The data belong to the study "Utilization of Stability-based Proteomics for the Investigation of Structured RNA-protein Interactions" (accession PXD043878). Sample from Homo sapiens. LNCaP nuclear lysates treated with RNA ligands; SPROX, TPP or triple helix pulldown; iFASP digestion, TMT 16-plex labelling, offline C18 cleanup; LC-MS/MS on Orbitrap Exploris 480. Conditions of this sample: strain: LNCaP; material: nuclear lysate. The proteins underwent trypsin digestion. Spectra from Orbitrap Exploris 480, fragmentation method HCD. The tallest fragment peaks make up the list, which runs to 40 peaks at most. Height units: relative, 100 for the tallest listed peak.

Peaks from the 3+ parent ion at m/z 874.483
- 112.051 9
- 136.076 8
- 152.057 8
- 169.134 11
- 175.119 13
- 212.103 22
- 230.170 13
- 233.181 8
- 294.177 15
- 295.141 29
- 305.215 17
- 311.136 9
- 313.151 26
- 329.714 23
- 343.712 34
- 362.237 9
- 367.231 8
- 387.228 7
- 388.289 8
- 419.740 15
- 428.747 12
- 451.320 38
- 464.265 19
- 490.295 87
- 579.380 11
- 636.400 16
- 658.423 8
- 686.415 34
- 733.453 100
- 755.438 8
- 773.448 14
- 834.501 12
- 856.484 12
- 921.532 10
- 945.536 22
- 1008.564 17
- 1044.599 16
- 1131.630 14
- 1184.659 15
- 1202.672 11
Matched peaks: 451.320 y1 | 579.380 y2 | 636.400 y3 | 733.453 y4 | 367.231 y4^2 | 834.501 y5 | 921.532 y6 | 1008.564 y7 | 362.237 b1 | 490.295 b2 | 686.415 b4 | 773.448 b5 | 945.536 b7 | 1044.599 b8 | 1131.630 b9 | 1202.672 b10 | 755.438 b5-18 | 856.484 b6-18 | 1184.659 b10-18 | 658.423 a4 | 212.103 internal PN | 295.141 internal PNT-18 | 313.151 internal PNT | 305.215 tag ion
Rank 1: (tmtpro)-GQPVSTAVSAPNTVSSTPGQK(tmtpro) 99%
Modifications: a TMTpro tag on the N-terminus and a TMTpro tag on K21
Molecular formula: C100[13C]14H191N27[15N]4O38
Bonds covered: 15 of 20
Protein match: Nucleosome-remodeling factor subunit BPTF (BPTF, Q12830)
Protein positions: 2225-2245
Species: Homo sapiens
Observed mass: 2620.427 Da
Stretches of unproven order: P3-V4, T6-A7, P11-V14